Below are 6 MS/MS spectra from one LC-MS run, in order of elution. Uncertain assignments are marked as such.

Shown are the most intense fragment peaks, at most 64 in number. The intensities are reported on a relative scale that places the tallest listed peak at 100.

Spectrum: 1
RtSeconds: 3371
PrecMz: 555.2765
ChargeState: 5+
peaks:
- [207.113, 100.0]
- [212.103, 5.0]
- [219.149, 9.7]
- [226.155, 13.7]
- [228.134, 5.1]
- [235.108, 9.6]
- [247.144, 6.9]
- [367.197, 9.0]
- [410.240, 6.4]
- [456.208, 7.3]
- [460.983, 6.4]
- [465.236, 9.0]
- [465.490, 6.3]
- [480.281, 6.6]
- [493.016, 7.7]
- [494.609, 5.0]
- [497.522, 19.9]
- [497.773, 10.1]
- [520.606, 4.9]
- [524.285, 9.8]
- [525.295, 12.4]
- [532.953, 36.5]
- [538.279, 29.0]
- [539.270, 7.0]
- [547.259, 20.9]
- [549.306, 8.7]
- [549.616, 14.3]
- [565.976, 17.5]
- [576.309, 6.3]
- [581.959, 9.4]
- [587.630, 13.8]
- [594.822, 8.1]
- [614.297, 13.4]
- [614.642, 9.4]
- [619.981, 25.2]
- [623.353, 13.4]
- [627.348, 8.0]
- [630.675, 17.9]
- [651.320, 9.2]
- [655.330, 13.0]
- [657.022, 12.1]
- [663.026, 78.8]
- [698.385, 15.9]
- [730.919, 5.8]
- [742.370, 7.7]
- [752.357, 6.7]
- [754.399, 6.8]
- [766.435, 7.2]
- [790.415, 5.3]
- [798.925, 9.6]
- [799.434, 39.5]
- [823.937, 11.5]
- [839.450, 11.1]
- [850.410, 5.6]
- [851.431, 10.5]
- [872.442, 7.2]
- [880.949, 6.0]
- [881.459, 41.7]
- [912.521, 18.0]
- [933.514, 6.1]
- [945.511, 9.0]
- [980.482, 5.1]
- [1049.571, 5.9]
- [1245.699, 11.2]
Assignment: FVINYDYPNSSEDYVHRIGRTAR - 55%; something else - 45%
Assigned peaks:
a2: 219.15
b2: 247.14
y10³⁺: 410.24
y13³⁺: 520.61
y14³⁺: 549.62
y15³⁺: 587.63
y16³⁺: 619.98
b6: 752.36
y15²⁺: 880.95
Likely interfering peptide: SFPKDDASKPVHLTAFLGYK/4 at m/z 556.05, with b2 235.11, y3 367.20, y4 480.28, y5 627.35, y6 698.39, y7 799.43, y8 912.52, y9 1049.57, y11 1245.70

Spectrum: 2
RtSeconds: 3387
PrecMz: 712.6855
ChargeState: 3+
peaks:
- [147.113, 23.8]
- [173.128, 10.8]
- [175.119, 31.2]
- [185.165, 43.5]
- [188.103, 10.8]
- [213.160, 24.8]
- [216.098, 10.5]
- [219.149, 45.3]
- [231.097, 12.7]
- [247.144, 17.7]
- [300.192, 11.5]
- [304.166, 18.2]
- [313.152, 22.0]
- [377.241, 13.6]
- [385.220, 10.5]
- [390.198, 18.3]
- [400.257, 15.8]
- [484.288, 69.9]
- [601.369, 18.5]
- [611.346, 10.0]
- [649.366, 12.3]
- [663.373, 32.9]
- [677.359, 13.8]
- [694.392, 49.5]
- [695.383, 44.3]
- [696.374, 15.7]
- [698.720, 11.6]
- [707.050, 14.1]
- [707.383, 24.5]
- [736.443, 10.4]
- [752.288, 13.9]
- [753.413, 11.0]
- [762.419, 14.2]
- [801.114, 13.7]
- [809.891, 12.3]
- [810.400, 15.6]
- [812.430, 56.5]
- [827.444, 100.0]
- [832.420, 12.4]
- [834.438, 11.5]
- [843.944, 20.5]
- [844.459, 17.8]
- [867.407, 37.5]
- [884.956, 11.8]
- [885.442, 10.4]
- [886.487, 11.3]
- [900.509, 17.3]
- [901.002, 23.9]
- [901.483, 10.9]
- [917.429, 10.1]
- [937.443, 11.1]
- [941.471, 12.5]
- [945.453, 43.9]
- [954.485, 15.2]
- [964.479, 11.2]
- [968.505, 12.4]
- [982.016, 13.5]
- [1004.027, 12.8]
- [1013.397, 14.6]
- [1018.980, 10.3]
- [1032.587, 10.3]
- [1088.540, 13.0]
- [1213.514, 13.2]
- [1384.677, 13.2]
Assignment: VFGVDDNQDYNRPIINEK - 85%; something else - 15%
Molecular formula: C93H142N26O32 | Theoretical neutral mass: 2135.0283 Da | Bonds covered: 7 of 17 | Order not fixed by the main ion series: D6-I15, N16-E17
Assigned peaks:
y1: 147.11
a2: 219.15
b2: 247.14
b3: 304.17
b4-H2O: 385.22
y3: 390.20
y13²⁺: 809.89
y13²⁺ 13C: 810.40
y14²⁺: 867.41
y16²⁺: 945.45
y17²⁺: 1018.98

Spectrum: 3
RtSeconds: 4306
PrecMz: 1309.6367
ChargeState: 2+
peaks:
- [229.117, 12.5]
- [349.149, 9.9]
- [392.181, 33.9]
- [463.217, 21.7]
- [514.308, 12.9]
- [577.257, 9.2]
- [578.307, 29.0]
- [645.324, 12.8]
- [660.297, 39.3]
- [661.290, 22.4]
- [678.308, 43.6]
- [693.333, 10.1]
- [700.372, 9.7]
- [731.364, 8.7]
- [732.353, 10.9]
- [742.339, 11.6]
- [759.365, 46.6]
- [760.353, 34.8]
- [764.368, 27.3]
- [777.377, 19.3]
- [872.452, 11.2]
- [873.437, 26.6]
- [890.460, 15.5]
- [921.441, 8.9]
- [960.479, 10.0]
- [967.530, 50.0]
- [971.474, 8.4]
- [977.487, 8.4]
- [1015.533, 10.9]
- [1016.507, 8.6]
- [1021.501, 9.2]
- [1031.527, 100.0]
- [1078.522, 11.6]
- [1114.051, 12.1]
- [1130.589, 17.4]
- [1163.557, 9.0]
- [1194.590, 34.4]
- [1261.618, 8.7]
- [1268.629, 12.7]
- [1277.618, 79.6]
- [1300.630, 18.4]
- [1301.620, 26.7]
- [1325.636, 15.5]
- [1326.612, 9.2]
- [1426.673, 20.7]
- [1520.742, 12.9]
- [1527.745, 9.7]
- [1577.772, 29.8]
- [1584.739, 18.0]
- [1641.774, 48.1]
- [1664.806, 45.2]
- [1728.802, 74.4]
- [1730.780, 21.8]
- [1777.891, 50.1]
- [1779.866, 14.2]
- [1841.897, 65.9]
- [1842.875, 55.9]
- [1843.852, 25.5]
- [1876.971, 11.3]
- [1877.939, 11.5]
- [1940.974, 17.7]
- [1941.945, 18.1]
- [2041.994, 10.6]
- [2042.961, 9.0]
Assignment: DLYANTVLSGGTTMYPGIADRM[Oxidation]QK - 50%; DLYANTVLSGGTTMYPGLADRM[Oxidation]QK - 50%
Assigned peaks, assuming the first:
b2: 229.12
YAN internal: 349.15
b3: 392.18
b4: 463.22
y4-CH4SO: 514.31
b5: 577.26
y4: 578.31
b6-H2O: 660.30
b6: 678.31
y5: 693.33
y6-CH4SO: 700.37
b7-H2O: 759.37
b7-NH3: 760.35
y6: 764.37
b7: 777.38
b8-H2O: 872.45
b8-NH3: 873.44
b8: 890.46
y17²⁺: 921.44
y9-CH4SO: 967.53
b9: 977.49
b10-H2O: 1016.51
y19²⁺: 1021.50
y9: 1031.53
y20²⁺: 1078.52
y21²⁺: 1114.05
y10-CH4SO: 1130.59
b22-H2O²⁺: 1163.56
y10: 1194.59
precursor-H2O²⁺: 1300.63
y11: 1325.64
y12: 1426.67
y14-CH4SO: 1520.74
y15-CH4SO: 1577.77
y14: 1584.74
y15: 1641.77
y16-CH4SO: 1664.81
y16: 1728.80
y17-CH4SO: 1777.89
y17: 1841.90
y18: 1940.97
y19: 2041.99

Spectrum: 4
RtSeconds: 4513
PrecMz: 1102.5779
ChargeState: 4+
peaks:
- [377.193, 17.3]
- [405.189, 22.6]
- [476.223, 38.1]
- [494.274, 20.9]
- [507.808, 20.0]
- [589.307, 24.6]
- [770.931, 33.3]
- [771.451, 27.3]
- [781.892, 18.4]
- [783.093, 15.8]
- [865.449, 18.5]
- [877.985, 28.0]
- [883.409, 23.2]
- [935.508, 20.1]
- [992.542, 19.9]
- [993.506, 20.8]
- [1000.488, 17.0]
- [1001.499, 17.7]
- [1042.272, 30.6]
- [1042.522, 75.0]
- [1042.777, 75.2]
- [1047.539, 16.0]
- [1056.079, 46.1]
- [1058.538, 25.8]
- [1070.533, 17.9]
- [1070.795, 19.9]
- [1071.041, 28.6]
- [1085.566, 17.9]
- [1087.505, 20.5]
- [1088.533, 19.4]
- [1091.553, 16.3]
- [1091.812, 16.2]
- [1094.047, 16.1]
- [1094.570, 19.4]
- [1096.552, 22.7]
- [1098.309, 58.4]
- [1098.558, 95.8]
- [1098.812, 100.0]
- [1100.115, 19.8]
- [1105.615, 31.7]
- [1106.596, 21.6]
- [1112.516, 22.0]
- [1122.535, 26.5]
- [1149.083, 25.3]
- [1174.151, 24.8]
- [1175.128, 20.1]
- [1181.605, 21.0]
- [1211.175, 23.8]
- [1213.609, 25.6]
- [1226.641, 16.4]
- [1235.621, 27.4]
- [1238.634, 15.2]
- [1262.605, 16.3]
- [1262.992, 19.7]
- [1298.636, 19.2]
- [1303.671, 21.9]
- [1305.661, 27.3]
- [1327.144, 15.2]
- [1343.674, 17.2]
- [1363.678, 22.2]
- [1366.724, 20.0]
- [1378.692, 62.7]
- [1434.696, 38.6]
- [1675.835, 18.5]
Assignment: KLHDEEIQELQAQIQEQHVQIDVDVSKPDLTAALRDVR - 90%
Molecular formula: C189H312N56O65 | Theoretical neutral mass: 4406.2830 Da | Bonds covered: 19 of 37 | Order not fixed by the main ion series: K1-L2, E5-I7, Q15-Q17, Q20-I21, V23-D24, V25-D29, L30-D36, V37-R38
Assigned peaks:
b4: 494.27
y9²⁺: 507.81
y14²⁺: 770.93
b13²⁺: 781.89
y21³⁺: 783.09
b7: 865.45
y16²⁺: 877.99
y17²⁺: 935.51
b8: 993.51
y36⁴⁺: 1042.27
y36⁴⁺ 13C: 1042.52
y36⁴⁺ 13C2: 1042.78
y19²⁺: 1056.08
precursor-NH3⁴⁺: 1098.31
precursor-NH3⁴⁺ 13C: 1098.56
precursor-NH3⁴⁺ 13C2: 1098.81
y20²⁺: 1105.62
b9: 1122.54
b19²⁺: 1149.08
y21²⁺: 1174.15
y31³⁺: 1181.61
b10: 1235.62
b22²⁺: 1327.14
y35³⁺: 1343.67
b11: 1363.68
y24²⁺: 1366.72
b36³⁺: 1378.69
b12: 1434.70
b14: 1675.84

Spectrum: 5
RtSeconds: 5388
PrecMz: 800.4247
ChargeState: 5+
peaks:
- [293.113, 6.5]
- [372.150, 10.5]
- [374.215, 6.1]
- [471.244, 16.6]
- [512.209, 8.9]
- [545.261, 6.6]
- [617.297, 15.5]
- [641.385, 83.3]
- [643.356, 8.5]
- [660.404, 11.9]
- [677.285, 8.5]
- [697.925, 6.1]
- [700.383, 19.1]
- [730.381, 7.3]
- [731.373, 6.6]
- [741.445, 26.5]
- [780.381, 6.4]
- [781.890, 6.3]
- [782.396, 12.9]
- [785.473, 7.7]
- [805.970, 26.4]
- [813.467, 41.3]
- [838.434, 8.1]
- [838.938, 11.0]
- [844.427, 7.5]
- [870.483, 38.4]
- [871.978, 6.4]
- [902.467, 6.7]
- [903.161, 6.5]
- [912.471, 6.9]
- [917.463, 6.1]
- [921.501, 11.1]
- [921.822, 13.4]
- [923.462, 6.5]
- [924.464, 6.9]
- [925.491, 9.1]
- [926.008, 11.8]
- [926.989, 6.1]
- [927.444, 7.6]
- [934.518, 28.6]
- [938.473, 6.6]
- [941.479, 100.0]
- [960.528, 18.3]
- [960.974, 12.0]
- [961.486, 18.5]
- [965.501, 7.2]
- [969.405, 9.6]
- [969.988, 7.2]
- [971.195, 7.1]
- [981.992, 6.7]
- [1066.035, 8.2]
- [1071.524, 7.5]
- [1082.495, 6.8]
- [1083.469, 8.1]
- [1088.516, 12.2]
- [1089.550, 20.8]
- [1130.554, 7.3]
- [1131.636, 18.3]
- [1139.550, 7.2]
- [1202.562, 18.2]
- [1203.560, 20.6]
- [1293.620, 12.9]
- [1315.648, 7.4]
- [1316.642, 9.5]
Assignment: RELLMGIFEM[Oxidation]GWEKPSPIQEESIPIALSGRDILAR - 90%
Molecular formula: C178H289N47O53S2 | Theoretical neutral mass: 3997.0805 Da | Bonds covered: 15 of 34 | Order not fixed by the main ion series: R1-M5, E9-M10, W12-K14, P17-I18, P24-R35
Assigned peaks:
y12²⁺: 641.39
b5: 643.36
y13²⁺: 697.93
b6: 700.38
y14²⁺: 741.45
a7: 785.47
y15²⁺: 805.97
b7: 813.47
y16²⁺: 870.48
b15²⁺: 917.46
y25³⁺: 921.50
y17-NH3²⁺: 926.01
y17²⁺: 934.52
b8: 960.53
b16²⁺: 960.97
b18²⁺: 1066.04
y21²⁺: 1131.64
b11: 1293.62

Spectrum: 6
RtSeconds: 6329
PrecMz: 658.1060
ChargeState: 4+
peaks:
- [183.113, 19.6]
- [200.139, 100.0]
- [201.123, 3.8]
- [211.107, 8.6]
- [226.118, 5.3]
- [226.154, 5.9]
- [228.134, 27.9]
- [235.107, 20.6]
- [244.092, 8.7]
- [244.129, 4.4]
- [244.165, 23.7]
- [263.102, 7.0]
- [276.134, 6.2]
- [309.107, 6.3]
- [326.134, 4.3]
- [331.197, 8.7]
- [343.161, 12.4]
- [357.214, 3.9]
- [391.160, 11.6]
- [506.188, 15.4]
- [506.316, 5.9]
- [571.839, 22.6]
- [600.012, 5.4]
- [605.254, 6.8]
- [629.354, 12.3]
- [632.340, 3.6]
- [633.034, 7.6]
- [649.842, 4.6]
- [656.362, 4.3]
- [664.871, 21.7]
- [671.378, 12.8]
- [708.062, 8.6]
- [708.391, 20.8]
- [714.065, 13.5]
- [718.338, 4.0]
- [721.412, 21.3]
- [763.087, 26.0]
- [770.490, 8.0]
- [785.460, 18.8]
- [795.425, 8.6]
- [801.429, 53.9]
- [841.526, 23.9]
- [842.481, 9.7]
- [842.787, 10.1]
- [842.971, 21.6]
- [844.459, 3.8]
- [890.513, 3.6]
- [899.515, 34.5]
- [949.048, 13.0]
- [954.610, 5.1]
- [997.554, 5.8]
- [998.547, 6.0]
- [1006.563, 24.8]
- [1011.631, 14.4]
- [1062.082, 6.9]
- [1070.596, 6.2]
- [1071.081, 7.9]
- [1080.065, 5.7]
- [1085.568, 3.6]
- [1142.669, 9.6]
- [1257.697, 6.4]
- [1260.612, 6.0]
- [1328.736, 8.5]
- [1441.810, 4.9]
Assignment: NLDFQDVLDKLADMGIAIRVASPK - 99%
Molecular formula: C116H193N31O36S | Theoretical neutral mass: 2628.3945 Da | Bonds covered: 18 of 23 | Order not fixed by the main ion series: N1-L2, I18-A21, P23-K24
Assigned peaks:
a2: 200.14
b2-NH3: 211.11
y2-H2O: 226.15
b2: 228.13
DF-CO internal: 235.11
QD internal: 244.09
DK internal: 244.13
y2: 244.17
DF internal: 263.10
FQ internal: 276.13
b3-NH3: 326.13
y3: 331.20
b3: 343.16
LDK internal: 357.21
DFQ internal: 391.16
DFQD internal: 506.19
y10²⁺: 506.32
y11²⁺: 571.84
y17³⁺: 600.01
y12²⁺: 629.35
y18³⁺: 633.03
y13-NH3²⁺: 656.36
y13²⁺: 664.87
y19³⁺: 671.38
y20³⁺: 714.07
y14²⁺: 721.41
y21³⁺: 763.09
y7: 770.49
y15²⁺: 785.46
y22³⁺: 801.43
y8: 841.53
y16²⁺: 842.97
y17-H2O²⁺: 890.51
y17²⁺: 899.52
y18²⁺: 949.05
y9: 954.61
y19-H2O²⁺: 997.55
y19²⁺: 1006.56
y10: 1011.63
y20-NH3²⁺: 1062.08
y20²⁺: 1070.60
y11: 1142.67
y12: 1257.70
y13: 1328.74
y14: 1441.81

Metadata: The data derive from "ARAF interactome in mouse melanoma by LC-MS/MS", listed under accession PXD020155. The sample was obtained from Mus musculus. Sample details: strain: NRAS-mutated mouse melanoma cells; material: cultured melanoma cells; medium: HAM F-12 with 10% fetal bovine serum; extract: anti-ARAF immunoprecipitation, on-bead tryptic digest. Digestion was done with trypsin. Instrument: Q Exactive HF-X; fragmentation: HCD.